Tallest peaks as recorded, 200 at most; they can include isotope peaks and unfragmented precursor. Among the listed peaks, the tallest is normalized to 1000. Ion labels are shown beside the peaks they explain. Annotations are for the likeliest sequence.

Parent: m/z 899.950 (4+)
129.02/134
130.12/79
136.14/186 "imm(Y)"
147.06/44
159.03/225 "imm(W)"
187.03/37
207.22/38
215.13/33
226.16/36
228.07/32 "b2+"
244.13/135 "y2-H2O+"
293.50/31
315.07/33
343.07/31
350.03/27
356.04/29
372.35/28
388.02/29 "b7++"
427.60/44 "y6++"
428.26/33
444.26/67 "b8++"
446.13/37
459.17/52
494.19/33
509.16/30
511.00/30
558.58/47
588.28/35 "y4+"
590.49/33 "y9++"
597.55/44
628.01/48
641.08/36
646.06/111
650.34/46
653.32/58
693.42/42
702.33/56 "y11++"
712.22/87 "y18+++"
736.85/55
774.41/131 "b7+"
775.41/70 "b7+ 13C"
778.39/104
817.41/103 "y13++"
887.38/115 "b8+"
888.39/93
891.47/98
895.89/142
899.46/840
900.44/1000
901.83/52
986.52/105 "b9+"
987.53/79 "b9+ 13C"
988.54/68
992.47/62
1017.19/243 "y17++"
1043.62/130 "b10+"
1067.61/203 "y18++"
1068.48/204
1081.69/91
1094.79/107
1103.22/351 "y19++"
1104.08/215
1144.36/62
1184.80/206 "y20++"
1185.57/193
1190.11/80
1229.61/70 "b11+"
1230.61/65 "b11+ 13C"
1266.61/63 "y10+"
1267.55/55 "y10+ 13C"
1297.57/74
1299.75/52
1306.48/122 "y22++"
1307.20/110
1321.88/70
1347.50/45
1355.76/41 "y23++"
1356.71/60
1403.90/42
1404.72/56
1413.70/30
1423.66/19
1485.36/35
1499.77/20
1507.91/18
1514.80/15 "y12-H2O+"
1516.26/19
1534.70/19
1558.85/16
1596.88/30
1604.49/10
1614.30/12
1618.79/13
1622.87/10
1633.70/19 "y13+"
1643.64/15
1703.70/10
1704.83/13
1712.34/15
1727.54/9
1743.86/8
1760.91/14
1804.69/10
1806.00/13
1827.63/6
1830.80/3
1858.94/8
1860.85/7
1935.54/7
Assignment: KVTSTEQIVGWYATGNDITEHSVLIHEYYSR, 99%
Mods: none | Theoretical neutral mass: 3595.7583 Da | Matched intensity: 36% | Cleavages seen: 15 of 30 | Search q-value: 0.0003 | Order taken from the database: K1-V2, T3-Q7, G15-I18, T19-E20, V23-I25, H26-E27, Y28-R31

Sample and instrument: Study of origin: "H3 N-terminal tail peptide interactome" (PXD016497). Sample organism: Xenopus laevis. Sample conditions: material: egg extract; extract: biotinylated H3.3 N-terminal tail peptide pull-down, streptavidin beads. The protease used was trypsin. MS2 spectra: HCD, acquired on Orbitrap Fusion. The fragment scans are low resolution (about ±0.5 m/z).